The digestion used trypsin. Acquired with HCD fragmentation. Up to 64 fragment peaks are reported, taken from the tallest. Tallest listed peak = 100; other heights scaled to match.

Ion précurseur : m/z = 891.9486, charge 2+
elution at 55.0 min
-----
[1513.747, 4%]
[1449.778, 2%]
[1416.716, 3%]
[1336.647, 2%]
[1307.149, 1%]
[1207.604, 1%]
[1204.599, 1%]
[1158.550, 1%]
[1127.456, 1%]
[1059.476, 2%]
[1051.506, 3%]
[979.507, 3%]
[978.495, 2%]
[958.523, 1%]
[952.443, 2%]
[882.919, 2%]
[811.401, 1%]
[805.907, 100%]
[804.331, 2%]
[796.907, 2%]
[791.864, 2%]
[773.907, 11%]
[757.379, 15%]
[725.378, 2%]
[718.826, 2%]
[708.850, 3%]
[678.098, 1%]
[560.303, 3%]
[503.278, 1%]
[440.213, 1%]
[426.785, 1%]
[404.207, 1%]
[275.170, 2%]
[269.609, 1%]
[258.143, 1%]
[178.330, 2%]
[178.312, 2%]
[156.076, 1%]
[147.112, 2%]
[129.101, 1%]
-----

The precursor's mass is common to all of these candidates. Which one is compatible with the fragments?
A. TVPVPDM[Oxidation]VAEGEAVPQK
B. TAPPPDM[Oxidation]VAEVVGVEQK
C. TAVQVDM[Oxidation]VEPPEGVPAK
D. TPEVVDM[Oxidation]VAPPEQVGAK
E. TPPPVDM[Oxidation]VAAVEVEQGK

B
Matched b and y ion counts: 2 for A, 11 for B, 2 for C, 2 for D and 2 for E.

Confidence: very strong, 99%
Fragment annotation:
805.91 y15^2+
757.38 y14^2+
773.91 y15-CH4SO^2+
1513.75 y14
560.30 y5
708.85 y13^2+
1416.72 y13
725.38 y14-CH4SO^2+
147.11 y1
275.17 y2
796.91 y15-H2O^2+
258.14 y2-NH3
503.28 y4
958.52 y9
1204.60 y11
404.21 y3
129.10 y1-H2O